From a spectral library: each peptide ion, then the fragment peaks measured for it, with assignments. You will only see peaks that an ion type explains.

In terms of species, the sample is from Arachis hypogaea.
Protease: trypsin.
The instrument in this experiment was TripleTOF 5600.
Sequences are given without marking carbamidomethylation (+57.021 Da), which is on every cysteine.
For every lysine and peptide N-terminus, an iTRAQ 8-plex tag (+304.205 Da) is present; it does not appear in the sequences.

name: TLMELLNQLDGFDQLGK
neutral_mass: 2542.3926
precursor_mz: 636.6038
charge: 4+
mz: [1247.696,1183.629,1119.625,892.515,864.506,779.424,761.425,751.435,732.457,650.394,632.376,622.393,621.417,519.347,508.343,501.329,491.342,451.316,320.121]
intensity: [10,4,9,39,16,8,9,15,14,28,4,10,23,36,100,8,9,22,10]
label: ["b8","y8","b7","b5","y5","b4","b4-H2O","a4","y4-NH3","b3","b3-H2O","a3","y3","b2","y2","b2-H2O","a2","y1","internal DGF"]
Posterior probability: 99%

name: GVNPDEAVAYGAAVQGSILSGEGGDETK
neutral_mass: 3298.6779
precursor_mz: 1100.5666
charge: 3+
mz: [1519.754,1448.714,1409.750,1377.692,1320.680,1296.676,1183.615,1183.576,1165.581,1157.601,1139.599,1096.546,1086.570,1058.581,987.506,959.513,916.473,910.481,853.446,796.424,787.418,681.400,663.393,583.268,552.356,461.298,451.316,433.314,362.232,327.129,292.131,200.102,136.075]
intensity: [25,26,14,41,31,45,45,62,13,76,13,68,91,14,100,15,54,42,20,13,74,41,17,15,46,61,72,18,55,13,66,13,41]
label: ["b13","b12","y11","b11","b10","y10","y22-H2O++","y9","y9-H2O","b9","b9-H2O","y8","b8","a8","b7","a7","b6","y6","y5","y4","b5","y3","y3-H2O","internal PDEAVA","y2","b2","y1","a2","b1","internal NPD","internal AYG","internal GAA","imm. Y"]
Posterior probability: 99%

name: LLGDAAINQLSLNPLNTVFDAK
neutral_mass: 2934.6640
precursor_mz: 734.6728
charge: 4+
mz: [1291.692,1200.677,1098.614,1072.618,958.580,883.525,845.494,784.461,774.465,703.419,637.386,588.394,531.369,522.349,451.317,418.299,325.187,319.189]
intensity: [18,29,20,19,33,20,73,47,28,29,58,20,20,34,100,61,26,51]
label: ["y9-NH3","b9","y7","b8","b7","y5","b6","y4","b5","b4","y3","b3","b2","y2","y1","b1","internal LNP","y3++"]
Posterior probability: 99%

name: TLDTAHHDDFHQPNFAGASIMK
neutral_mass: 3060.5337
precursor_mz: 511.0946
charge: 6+
mz: [2080.968,1722.823,1594.755,1457.688,1310.617,943.523,806.443,737.020,634.382,616.365,606.379,582.364,451.317,406.262,276.134,110.071,104.052,101.070]
intensity: [11,7,11,12,18,6,17,6,23,5,6,30,100,10,10,52,6,7]
label: ["b15","b12","b11","b10","b9","b6","b5","b17+++","b3","b3-H2O","a3","y2","y1","b1","internal FAG","imm. H","imm. M","imm. Q"]
Posterior probability: 99%